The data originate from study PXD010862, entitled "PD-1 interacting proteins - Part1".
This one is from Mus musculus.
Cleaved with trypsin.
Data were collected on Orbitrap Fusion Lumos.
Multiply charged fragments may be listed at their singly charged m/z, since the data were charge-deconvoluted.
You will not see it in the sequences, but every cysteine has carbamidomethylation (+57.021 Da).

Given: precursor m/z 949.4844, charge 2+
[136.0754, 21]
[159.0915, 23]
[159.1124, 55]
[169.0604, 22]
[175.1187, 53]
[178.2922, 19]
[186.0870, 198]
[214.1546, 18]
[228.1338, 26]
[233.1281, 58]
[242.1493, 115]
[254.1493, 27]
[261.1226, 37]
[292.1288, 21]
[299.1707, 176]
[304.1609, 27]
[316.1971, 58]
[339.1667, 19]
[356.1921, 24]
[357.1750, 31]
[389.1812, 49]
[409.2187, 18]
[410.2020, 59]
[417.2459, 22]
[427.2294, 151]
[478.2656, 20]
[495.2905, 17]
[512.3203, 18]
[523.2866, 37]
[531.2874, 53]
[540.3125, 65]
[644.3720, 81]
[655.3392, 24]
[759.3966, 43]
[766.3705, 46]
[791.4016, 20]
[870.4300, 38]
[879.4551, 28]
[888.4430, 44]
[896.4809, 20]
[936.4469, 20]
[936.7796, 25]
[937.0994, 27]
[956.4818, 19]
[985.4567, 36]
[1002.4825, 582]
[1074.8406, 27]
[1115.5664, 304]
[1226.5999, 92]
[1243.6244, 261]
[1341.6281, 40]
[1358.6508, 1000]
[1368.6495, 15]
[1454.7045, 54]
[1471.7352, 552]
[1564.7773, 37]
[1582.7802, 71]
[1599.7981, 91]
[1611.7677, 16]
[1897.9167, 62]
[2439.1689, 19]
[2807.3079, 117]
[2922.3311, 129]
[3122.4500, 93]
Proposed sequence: ANLQIDQINT[+27.9949]DLNLER
Estimated confidence: 0.90
Formula: C79H132N24O30; Monoisotopic mass: 1896.9541 Da; Precursor mass error: +0.1 ppm; Bonds covered: 14 of 15; Protein: Myosin-9 (Myh9, Q8VDD5); Residues: 1755-1770; Observed mass: 1896.954 Da; Residues the ladder does not order: A1-N2
Matched peaks: y1 175.1187, y2 304.1609, y3 417.2459, y4 531.2874, y5 644.3720, y6 759.3966, y7 888.4430, y8 1002.4825, y9 1115.5664, y10 1243.6244, y11 1358.6508, y12 1471.7352, y13 1599.7981, b2 186.0870, b3 299.1707, b4 427.2294, b5 540.3125, b6 655.3392, b8 896.4809, y7-18 870.4300, y8-17 985.4567, y10-17 1226.5999, y11-17 1341.6281, y12-17 1454.7045, y13-17 1582.7802, y13-18^2+ 791.4016, b2-17 169.0604, b4-18 409.2187, b4-17 410.2020, b5-17 523.2866, b7-17 766.3705, b8-17 879.4551, a5 512.3203, LQ-28 internal 214.1546, NL internal 228.1338, LQ internal 242.1493, NLQ internal 356.1921, QID internal 357.1750